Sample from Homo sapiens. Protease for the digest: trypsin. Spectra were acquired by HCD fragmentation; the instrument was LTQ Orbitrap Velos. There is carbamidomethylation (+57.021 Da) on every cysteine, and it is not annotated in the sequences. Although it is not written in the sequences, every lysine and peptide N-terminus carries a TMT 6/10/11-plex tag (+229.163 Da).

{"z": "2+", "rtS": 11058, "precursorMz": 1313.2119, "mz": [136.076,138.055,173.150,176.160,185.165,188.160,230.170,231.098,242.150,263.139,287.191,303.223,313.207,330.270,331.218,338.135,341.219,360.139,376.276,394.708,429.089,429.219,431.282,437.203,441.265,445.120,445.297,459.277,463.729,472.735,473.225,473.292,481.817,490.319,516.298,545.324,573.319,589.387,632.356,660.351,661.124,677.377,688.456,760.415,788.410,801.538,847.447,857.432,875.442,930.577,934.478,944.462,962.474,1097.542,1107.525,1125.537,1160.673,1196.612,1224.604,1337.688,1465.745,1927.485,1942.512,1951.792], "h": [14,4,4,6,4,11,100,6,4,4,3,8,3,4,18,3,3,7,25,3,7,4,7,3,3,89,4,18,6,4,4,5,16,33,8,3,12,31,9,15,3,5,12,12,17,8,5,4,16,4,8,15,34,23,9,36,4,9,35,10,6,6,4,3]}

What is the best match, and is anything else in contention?
1. TQGGSQSSYVLQTEELVVNK (confident, 99%)

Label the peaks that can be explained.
[(230.170, "intact tag"), (1125.537, "b(9)"), (1224.604, "b(10)"), (962.474, "b(8)"), (490.319, "y(2)"), (589.387, "y(3)"), (376.276, "y(1)"), (1097.542, "a(9)"), (331.218, "b(1)"), (459.277, "b(2)"), (788.410, "b(6)"), (875.442, "b(7)"), (944.462, "b(8)-H2O"), (660.351, "b(5)"), (136.076, "imm. Y"), (688.456, "y(4)"), (573.319, "b(4)"), (760.415, "a(6)"), (1337.688, "b(11)"), (632.356, "a(5)"), (1107.525, "b(9)-H2O"), (1196.612, "a(10)"), (516.298, "b(3)"), (801.538, "y(5)"), (934.478, "a(8)"), (303.223, "a(1)"), (431.282, "a(2)"), (360.139, "internal-TEE"), (231.098, "internal-TE"), (1465.745, "b(12)"), (847.447, "a(7)"), (473.292, "y(2)-NH3"), (473.225, "internal-TEEL"), (930.577, "y(6)"), (242.150, "internal-LQ"), (857.432, "b(7)-H2O"), (263.139, "internal-YV"), (1160.673, "y(8)"), (338.135, "internal-SSY"), (545.324, "a(4)"), (437.203, "internal-SSYV"), (441.265, "b(2)-H2O"), (341.219, "internal-VLQ")]

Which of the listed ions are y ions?
y1, y2, y3, y4, y5, y6 and y8.

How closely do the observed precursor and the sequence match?
By calculation the m/z is 1313.2104, which means an error of +1.1 ppm.

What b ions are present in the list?
b1, b2, b3, b4, b5, b6, b7, b8, b9, b10, b11 and b12.